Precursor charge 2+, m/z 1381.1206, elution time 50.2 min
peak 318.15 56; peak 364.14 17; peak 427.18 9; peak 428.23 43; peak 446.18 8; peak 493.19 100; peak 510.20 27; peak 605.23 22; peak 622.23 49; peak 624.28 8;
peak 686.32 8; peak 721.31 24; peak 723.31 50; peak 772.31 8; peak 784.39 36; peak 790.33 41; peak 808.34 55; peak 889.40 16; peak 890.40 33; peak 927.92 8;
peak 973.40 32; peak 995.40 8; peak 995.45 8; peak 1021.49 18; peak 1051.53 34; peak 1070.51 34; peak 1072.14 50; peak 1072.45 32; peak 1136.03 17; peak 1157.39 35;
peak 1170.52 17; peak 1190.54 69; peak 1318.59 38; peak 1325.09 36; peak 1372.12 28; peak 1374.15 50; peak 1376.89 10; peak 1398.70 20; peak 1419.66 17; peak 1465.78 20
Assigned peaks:
364.14 → b3
428.23 → y4
493.19 → b4
622.23 → b5
721.31 → b6
784.39 → y7
790.33 → b7-H2O
808.34 → b7
889.40 → b8-H2O
927.92 → y16 2+
1070.51 → y19 2+
1190.54 → y21-H2O 2+
1372.12 → parent-H2O 2+
Ranking:
1) (ac)-ASYEEVSVSGYEEFMQVVEQHSGK 90%
Modifications: acetylation on the N-terminus
Elemental formula: C120H177N29O44S
Calculated monoisotopic mass: 2760.2225 Da
Bonds covered: 8 of 23
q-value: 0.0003
Measured neutral mass: 2760.227 Da
Residues whose order the peaks leave open: A1-Y3, S9-V17, V18-Q20, H21-K24

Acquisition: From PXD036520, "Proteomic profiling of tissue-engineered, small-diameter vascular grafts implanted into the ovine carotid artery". Sample from Ovis aries. Proteomic profiling of biodegradable small-diameter tissue-engineered vascular grafts explanted from the sheep carotid artery after long-term implantation, to find molecular signatures of graft remodelling or failure. Grafts are compared with intact contralateral carotid arteries from the same animals. Proteolysis was carried out with trypsin. Mass spectrometer: timsTOF Pro.